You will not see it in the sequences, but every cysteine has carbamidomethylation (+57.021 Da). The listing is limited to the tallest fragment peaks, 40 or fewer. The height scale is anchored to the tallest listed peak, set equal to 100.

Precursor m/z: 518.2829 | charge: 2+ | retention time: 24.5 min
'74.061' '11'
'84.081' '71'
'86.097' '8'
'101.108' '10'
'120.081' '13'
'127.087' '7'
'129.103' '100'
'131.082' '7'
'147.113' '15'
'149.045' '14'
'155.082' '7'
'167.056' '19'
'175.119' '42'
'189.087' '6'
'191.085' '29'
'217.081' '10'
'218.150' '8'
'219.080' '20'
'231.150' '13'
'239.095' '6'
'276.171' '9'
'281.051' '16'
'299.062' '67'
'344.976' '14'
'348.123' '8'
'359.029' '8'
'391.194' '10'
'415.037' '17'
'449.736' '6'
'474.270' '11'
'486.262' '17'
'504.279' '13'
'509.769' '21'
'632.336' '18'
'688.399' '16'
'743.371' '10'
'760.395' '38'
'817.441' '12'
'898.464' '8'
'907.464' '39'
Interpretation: KFQQLTDR, probability 0.99
Modified residues: none | Theoretical neutral mass: 1034.5509 Da | Share of listed intensity explained: 43% | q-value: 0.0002 | Taxon: Ectocarpus siliculosus | Precursor neutral mass: 1034.551 Da | Stretches of unproven order: T6-D7
Fragment matches:
'74.061' '11' "immonium T"
'84.081' '71' "immonium K-NH3"
'86.097' '8' "immonium L/I"
'101.108' '10' "a1"
'120.081' '13' "immonium F"
'127.087' '7' "unassigned"
'129.103' '100' "unassigned"
'131.082' '7' "unassigned"
'147.113' '15' "unassigned"
'149.045' '14' "unassigned"
'155.082' '7' "unassigned"
'167.056' '19' "unassigned"
'175.119' '42' "y1"
'189.087' '6' "unassigned"
'191.085' '29' "unassigned"
'217.081' '10' "unassigned"
'218.150' '8' "unassigned"
'219.080' '20' "unassigned"
'231.150' '13' "unassigned"
'239.095' '6' "unassigned"
'276.171' '9' "b2"
'281.051' '16' "unassigned"
'299.062' '67' "unassigned"
'344.976' '14' "unassigned"
'348.123' '8' "unassigned"
'359.029' '8' "unassigned"
'391.194' '10' "y3"
'415.037' '17' "unassigned"
'449.736' '6' "unassigned"
'474.270' '11' "unassigned"
'486.262' '17' "y4-H2O"
'504.279' '13' "y4"
'509.769' '21' "p-NH3++"
'632.336' '18' "y5"
'688.399' '16' "unassigned"
'743.371' '10' "y6-NH3"
'760.395' '38' "y6"
'817.441' '12' "unassigned"
'898.464' '8' "unassigned"
'907.464' '39' "y7"

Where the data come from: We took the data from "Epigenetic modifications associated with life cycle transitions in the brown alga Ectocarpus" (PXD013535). Species sampled: Ectocarpus siliculosus. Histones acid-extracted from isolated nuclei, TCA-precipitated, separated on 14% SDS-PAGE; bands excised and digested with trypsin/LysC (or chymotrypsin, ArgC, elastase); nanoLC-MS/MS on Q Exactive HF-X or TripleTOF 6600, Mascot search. Recorded for this sample: strain: Ec32; material: histones from isolated nuclei; extract: acid-extracted histones, SDS-PAGE gel band, protease digest. The proteins underwent trypsin digestion. Measured on Q Exactive HF-X (HCD).